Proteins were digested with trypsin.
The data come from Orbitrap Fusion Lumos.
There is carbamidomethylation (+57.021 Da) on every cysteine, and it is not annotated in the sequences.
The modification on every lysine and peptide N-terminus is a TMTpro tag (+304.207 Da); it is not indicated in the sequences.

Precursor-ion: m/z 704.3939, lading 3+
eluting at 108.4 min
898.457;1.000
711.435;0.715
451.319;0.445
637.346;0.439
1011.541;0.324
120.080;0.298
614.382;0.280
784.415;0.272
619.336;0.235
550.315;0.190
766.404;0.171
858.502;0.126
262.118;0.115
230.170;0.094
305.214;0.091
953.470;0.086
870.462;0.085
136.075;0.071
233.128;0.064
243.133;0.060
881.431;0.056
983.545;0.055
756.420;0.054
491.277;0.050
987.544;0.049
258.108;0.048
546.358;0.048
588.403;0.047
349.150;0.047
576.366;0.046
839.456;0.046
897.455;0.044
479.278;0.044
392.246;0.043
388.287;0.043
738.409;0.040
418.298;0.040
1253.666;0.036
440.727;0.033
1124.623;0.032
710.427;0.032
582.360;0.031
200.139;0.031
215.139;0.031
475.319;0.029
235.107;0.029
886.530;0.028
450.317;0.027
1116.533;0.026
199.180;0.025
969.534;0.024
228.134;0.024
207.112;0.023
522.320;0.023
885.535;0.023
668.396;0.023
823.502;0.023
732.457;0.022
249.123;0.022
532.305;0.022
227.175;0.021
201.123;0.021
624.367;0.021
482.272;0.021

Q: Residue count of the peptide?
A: Peptide length = 13 residues.

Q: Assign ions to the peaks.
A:
y1: 451.319
y2: 614.382
y3: 711.435
y4: 858.502
y5: 987.544
b1: 392.246
b2: 479.278
b3: 550.315
b4: 637.346
b5: 784.415
b6: 898.457
b7: 1011.541
b8: 1124.623
b9: 1253.666
y5-H2O: 969.534
b3-H2O: 532.305
b4-H2O: 619.336
b5-H2O: 766.404
b6-NH3: 881.431
a3: 522.320
a5: 756.420
a6: 870.462
a7: 983.545
internal-II-CO: 199.180
internal-NI-CO: 200.139
internal-SF-CO: 207.112
internal-IE-CO: 215.139
internal-II: 227.175
internal-NI: 228.134
internal-SF: 235.107
internal-IE: 243.133
internal-FN: 262.118
internal-SFN: 349.150
imm. F: 120.080
imm. Y: 136.075
tag ion: 305.214

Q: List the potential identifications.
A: SSASFNIIEFPYK
Match confidence: 0.99

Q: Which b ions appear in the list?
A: b1, b2, b3, b4, b5, b6, b7, b8 and b9.

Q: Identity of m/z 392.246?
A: m/z 392.246 corresponds to b1, i.e. the first residue (S), charge 1+.